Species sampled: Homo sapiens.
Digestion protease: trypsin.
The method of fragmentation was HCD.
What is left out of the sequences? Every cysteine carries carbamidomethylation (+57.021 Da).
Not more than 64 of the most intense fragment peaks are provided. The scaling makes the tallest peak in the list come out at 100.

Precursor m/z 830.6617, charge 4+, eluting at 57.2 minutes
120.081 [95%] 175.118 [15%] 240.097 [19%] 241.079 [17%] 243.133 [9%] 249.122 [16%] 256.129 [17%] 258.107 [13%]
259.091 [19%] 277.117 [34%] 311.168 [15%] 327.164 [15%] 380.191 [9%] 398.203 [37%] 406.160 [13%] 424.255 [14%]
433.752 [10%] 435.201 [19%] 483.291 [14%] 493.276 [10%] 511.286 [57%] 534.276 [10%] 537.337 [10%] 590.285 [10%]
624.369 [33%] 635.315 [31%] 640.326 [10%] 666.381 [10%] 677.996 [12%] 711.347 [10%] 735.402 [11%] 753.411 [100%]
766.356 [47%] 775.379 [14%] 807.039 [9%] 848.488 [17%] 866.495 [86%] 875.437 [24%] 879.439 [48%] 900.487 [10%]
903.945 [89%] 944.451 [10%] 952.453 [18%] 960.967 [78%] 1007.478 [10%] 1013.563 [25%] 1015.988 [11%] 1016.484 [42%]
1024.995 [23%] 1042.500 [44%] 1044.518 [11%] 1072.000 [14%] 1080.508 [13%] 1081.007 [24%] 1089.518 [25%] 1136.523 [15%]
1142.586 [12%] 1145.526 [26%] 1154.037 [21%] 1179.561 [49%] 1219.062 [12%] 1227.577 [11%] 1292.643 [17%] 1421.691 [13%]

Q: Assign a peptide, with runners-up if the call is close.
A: SPAAAILELFEEQNGSLQELHYLMTVMER
P(correct): 99%

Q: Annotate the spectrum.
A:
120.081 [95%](imm. F) 175.118 [15%](y1) 240.097 [19%](int EQ-H2O) 241.079 [17%](int EE-H2O) 243.133 [9%](int LE) 249.122 [16%](int FE-CO) 256.129 [17%](b3) 258.107 [13%](int EQ)
259.091 [19%](int EE) 277.117 [34%](int FE) 311.168 [15%](int PAAA) 327.164 [15%](b4) 380.191 [9%](b5-H2O) 398.203 [37%](b5) 406.160 [13%](int FEE) 424.255 [14%](int PAAAI)
433.752 [10%](n/a) 435.201 [19%](y3) 483.291 [14%](a6) 493.276 [10%](b6-H2O) 511.286 [57%](b6) 534.276 [10%](n/a) 537.337 [10%](int PAAAIL) 590.285 [10%](y9++)
624.369 [33%](b7) 635.315 [31%](y5) 640.326 [10%](n/a) 666.381 [10%](n/a) 677.996 [12%](n/a) 711.347 [10%](y11++) 735.402 [11%](b8-H2O) 753.411 [100%](b8)
766.356 [47%](y6) 775.379 [14%](y12++) 807.039 [9%](n/a) 848.488 [17%](b9-H2O) 866.495 [86%](b9) 875.437 [24%](y14++) 879.439 [48%](y7) 900.487 [10%](n/a)
903.945 [89%](y15++) 944.451 [10%](n/a) 952.453 [18%](y16-NH3++) 960.967 [78%](y16++) 1007.478 [10%](n/a) 1013.563 [25%](b10) 1015.988 [11%](y17-H2O++) 1016.484 [42%](y17-NH3++)
1024.995 [23%](y17++) 1042.500 [44%](y8) 1044.518 [11%](n/a) 1072.000 [14%](n/a) 1080.508 [13%](y18-H2O++) 1081.007 [24%](y18-NH3++) 1089.518 [25%](y18++) 1136.523 [15%](n/a)
1142.586 [12%](n/a) 1145.526 [26%](y19-NH3++) 1154.037 [21%](y19++) 1179.561 [49%](y9) 1219.062 [12%](y20-NH3++) 1227.577 [11%](y20++) 1292.643 [17%](y10) 1421.691 [13%](y11)